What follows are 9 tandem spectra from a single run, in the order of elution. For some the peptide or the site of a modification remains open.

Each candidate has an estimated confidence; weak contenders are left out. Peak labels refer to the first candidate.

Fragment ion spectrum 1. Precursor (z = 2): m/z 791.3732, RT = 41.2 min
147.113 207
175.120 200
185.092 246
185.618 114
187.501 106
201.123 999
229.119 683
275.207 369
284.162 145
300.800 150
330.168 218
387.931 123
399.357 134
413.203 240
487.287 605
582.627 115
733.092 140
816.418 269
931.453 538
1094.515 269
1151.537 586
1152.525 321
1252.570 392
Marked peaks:
| m/z | ion |
|---|---|
| 147.11 | y1 |
| 201.12 | a2 |
| 229.12 | b2 |
| 275.21 | y2 |
| 330.17 | b3 |
| 413.20 | b4-H2O |
| 487.29 | y4 |
| 816.42 | y7 |
| 931.45 | y8 |
| 1094.52 | y9 |
| 1151.54 | y10 |
| 1252.57 | y11 |
Possible peptides:
#1 DLTTGYDSNQPDKK (0.99)

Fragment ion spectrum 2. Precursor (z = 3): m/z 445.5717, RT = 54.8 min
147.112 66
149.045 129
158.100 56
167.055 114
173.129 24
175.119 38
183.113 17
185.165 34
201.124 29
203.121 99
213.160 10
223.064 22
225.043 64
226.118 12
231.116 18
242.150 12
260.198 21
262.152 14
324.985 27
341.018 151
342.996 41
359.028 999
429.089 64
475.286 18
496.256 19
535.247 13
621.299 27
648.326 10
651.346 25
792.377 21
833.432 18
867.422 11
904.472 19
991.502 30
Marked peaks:
| m/z | ion |
|---|---|
| 147.11 | y1 |
| 203.12 | a2 |
| 231.12 | b2 |
| 260.20 | y2 |
| 475.29 | y4 |
| 496.26 | y9^2+ |
| 833.43 | y7 |
| 904.47 | y8 |
| 991.50 | y9 |
Possible peptides:
#1 MVLSADDKTNIK (0.90)

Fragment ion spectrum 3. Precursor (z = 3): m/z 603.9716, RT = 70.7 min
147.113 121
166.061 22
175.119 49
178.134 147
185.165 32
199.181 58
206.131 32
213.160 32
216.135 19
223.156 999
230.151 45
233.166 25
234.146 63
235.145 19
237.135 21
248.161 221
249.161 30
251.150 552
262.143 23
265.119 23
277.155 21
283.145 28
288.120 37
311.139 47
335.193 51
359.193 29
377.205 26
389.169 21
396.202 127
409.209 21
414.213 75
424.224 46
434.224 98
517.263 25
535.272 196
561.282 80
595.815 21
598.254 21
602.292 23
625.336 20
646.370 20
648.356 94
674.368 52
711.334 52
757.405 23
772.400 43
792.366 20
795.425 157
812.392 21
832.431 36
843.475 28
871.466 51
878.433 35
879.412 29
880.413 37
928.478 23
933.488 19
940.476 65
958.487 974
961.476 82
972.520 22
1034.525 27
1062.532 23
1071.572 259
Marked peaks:
| m/z | ion |
|---|---|
| 147.11 | y1 |
| 199.18 | a2 |
| 602.29 | y6 |
| 792.37 | y14^2+ |
| 878.43 | y8 |
| 1034.53 | y10 |
Possible peptides:
#1 IIYEQEGVYIHSSSGK (0.90)
Probably mixed in: HIYFITGETK (2+), giving y2 248.16, b2 251.15, y3 377.21, b3 414.21, y4 434.22, y5 535.27, b4 561.28, y6 648.36, b5 674.37, y7 795.43, b7 832.43, y8 958.49, b8 961.48, y9 1071.57

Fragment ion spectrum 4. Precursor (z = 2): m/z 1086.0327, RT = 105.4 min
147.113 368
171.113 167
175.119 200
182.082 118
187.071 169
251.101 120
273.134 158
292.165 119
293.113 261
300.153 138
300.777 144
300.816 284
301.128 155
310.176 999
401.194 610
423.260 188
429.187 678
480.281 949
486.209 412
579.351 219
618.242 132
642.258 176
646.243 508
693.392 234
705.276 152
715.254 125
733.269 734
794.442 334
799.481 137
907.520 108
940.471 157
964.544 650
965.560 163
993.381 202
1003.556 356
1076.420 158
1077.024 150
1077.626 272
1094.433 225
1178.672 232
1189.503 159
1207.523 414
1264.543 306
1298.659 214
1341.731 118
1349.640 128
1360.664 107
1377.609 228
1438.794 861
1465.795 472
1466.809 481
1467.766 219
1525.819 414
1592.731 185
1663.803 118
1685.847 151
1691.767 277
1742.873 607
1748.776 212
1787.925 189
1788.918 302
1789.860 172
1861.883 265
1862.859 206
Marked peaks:
| m/z | ion |
|---|---|
| 147.11 | y1 |
| 171.11 | internal LG |
| 273.13 | internal YH-CO |
| 292.17 | y2-H2O |
| 301.13 | internal YH |
| 310.18 | y2 |
| 401.19 | a4 |
| 423.26 | y3 |
| 429.19 | b4 |
| 480.28 | y4 |
| 486.21 | b5 |
| 579.35 | y5 |
| 618.24 | a6 |
| 646.24 | b6 |
| 693.39 | y6 |
| 705.28 | a7 |
| 715.25 | b7-H2O |
| 733.27 | b7 |
| 794.44 | y7 |
| 907.52 | y8 |
| 940.47 | y17^2+ |
| 964.54 | y9 |
| 993.38 | b9 |
| 1076.42 | b10-H2O |
| 1077.02 | p-H2O^2+ |
| 1077.63 | y10 |
| 1094.43 | b10 |
| 1178.67 | y11 |
| 1189.50 | b11-H2O |
| 1207.52 | b11 |
| 1264.54 | b12 |
| 1341.73 | y12 |
| 1377.61 | b13 |
| 1438.79 | y13 |
| 1525.82 | y14 |
| 1592.73 | b15 |
| 1685.85 | y15 |
| 1691.77 | b16 |
| 1742.87 | y16 |
| 1748.78 | b17 |
| 1861.88 | b18 |
Possible peptides:
#1 GAYHGC[+57.0215]SPYTLGLTNVGIYK (0.99)

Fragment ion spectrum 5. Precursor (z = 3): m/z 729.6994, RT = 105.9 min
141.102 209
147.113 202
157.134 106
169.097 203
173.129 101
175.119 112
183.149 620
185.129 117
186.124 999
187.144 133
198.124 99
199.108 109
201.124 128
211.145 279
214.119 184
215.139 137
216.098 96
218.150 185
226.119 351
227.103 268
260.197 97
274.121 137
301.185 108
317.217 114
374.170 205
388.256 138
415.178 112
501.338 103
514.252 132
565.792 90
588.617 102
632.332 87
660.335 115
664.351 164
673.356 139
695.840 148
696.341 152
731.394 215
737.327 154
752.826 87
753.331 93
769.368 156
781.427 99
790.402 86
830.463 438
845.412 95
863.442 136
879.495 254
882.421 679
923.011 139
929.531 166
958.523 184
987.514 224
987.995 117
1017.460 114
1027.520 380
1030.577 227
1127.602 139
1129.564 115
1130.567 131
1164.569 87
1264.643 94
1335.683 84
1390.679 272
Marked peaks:
| m/z | ion |
|---|---|
| 147.11 | y1 |
| 186.12 | a2 |
| 214.12 | b2 |
| 260.20 | y2 |
| 374.17 | internal PEF |
| 695.84 | y11^2+ |
| 696.34 | y11^2+ isotope |
| 737.33 | internal PEFPEH |
| 769.37 | y12^2+ |
| 882.42 | y14^2+ |
| 1027.52 | y8 |
| 1164.57 | y9 |
| 1390.68 | y11 |
Possible peptides:
#1 NVPLPEFPEHPFQEEHLK (0.90)

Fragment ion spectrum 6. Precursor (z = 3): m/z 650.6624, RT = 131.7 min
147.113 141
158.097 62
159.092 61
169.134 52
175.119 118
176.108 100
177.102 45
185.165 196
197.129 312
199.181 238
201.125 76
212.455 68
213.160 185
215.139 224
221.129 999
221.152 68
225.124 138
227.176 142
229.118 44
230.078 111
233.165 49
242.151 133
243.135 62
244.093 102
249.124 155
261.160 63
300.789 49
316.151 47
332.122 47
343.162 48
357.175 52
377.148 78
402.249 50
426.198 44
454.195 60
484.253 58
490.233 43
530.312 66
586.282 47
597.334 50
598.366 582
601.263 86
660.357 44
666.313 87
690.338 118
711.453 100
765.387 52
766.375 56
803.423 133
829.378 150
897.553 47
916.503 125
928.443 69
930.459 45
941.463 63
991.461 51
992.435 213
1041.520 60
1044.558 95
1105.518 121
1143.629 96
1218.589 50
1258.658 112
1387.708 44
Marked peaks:
| m/z | ion |
|---|---|
| 147.11 | y1 |
| 197.13 | y3^2+ |
| 221.13 | a2 |
| 249.12 | b2 |
| 316.15 | internal SDI |
| 343.16 | internal QDV |
| 357.18 | internal DIQ |
| 530.31 | y4 |
| 690.34 | y5 |
| 803.42 | y6 |
| 916.50 | y7 |
| 1044.56 | y8 |
| 1143.63 | y9 |
| 1258.66 | y10 |
Possible peptides:
#1 TFSDIQDVQILC[+57.0215]HFVK (0.99)
Probably mixed in: IQNQLQTDLSVIPVINR (3+), giving y1 175.12, b2 242.15, b4 484.25, b5 597.33, y5 598.37, y6 711.45, y8 897.55, b8 941.46

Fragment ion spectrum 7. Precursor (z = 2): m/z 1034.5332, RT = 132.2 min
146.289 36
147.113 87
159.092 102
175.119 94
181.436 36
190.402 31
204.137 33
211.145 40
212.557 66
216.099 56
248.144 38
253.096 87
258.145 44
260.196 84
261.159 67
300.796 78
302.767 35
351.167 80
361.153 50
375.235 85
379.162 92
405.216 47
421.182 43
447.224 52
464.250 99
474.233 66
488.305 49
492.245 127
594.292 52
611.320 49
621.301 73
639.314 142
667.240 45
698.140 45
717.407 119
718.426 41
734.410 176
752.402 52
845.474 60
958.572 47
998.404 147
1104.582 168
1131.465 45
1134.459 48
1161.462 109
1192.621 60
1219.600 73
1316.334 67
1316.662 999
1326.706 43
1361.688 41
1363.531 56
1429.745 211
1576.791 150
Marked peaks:
| m/z | ion |
|---|---|
| 175.12 | y1 |
| 211.15 | internal LP |
| 216.10 | b3 |
| 261.16 | internal LF |
| 351.17 | a4 |
| 361.15 | b4-H2O |
| 375.24 | y3 |
| 379.16 | b4 |
| 405.22 | internal GAYL |
| 447.22 | internal PYVS |
| 464.25 | a5 |
| 474.23 | b5-H2O |
| 492.25 | b5 |
| 611.32 | a6 |
| 621.30 | b6-H2O |
| 639.31 | b6 |
| 752.40 | b7 |
| 1104.58 | y10 |
| 1219.60 | y11 |
| 1316.66 | y12 |
| 1429.75 | y13 |
Possible peptides:
#1 SGAYLFLPDGQGQPYVSLR (0.99)

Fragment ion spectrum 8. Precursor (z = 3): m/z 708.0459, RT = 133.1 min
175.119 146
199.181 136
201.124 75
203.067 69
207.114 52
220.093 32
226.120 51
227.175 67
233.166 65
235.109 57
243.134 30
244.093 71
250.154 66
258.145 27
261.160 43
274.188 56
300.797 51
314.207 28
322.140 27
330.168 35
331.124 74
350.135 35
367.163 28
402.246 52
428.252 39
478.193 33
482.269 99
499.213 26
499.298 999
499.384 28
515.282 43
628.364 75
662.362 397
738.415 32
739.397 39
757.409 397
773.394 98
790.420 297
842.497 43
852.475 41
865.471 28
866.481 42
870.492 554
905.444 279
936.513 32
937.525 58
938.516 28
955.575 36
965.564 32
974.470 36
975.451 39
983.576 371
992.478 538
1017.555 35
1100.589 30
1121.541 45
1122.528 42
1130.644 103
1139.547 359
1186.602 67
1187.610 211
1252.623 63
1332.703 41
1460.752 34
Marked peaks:
| m/z | ion |
|---|---|
| 175.12 | y1 |
| 199.18 | internal IL-CO |
| 201.12 | internal LS |
| 203.07 | internal SD |
| 207.11 | internal FS-CO |
| 226.12 | internal PQ |
| 227.18 | internal IL |
| 233.17 | internal LF-CO |
| 235.11 | internal FS |
| 243.13 | internal LE |
| 244.09 | internal DQ |
| 250.15 | y4^2+ |
| 258.15 | b2 |
| 261.16 | internal LF |
| 274.19 | y2 |
| 314.21 | internal LSL |
| 330.17 | internal SLE |
| 331.12 | internal SDQ |
| 350.14 | internal FSD |
| 402.25 | y3 |
| 428.25 | b4 |
| 478.19 | internal FSDQ |
| 482.27 | y4-NH3 |
| 499.30 | y4 |
| 515.28 | b5 |
| 628.36 | b6 |
| 662.36 | y5 |
| 739.40 | b7-H2O |
| 757.41 | b7 |
| 773.39 | y6-NH3 |
| 790.42 | y6 |
| 842.50 | a8 |
| 852.48 | b8-H2O |
| 870.49 | b8 |
| 905.44 | y7 |
| 955.58 | a9 |
| 965.56 | b9-H2O |
| 974.47 | y8-H2O |
| 975.45 | y8-NH3 |
| 983.58 | b9 |
| 992.48 | y8 |
| 1121.54 | y9-H2O |
| 1122.53 | y9-NH3 |
| 1130.64 | b10 |
| 1139.55 | y9 |
| 1252.62 | y10 |
| 1332.70 | b12 |
| 1460.75 | b13 |
Possible peptides:
#1 KEGLSLEILFSDQYPQVR (0.99)

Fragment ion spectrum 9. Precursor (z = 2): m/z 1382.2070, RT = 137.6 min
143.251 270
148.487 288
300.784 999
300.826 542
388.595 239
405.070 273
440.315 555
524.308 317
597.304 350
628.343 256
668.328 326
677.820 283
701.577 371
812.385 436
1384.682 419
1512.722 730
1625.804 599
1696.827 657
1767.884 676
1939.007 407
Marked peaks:
| m/z | ion |
|---|---|
| 812.39 | y7 |
| 1384.68 | y13 |
| 1512.72 | y15 |
| 1625.80 | y16 |
| 1696.83 | y17 |
| 1767.88 | y18 |
Possible peptides:
#1 SAAPGGGSVAAAVAALGAALASMVGQMTYGR (0.60)
#2 something unlisted (0.40)

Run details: Biological source: Rattus norvegicus. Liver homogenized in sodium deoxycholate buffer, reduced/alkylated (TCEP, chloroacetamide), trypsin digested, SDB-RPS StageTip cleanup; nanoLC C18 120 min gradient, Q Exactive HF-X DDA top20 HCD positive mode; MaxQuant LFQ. The sample: strain: Sprague-Dawley; material: liver; treatment: none (standard diet alone); dose: 0 mg/kg body weight; medium: standard diet; time: 12 weeks. The digest was prepared with trypsin. Which fragmentation method? HCD.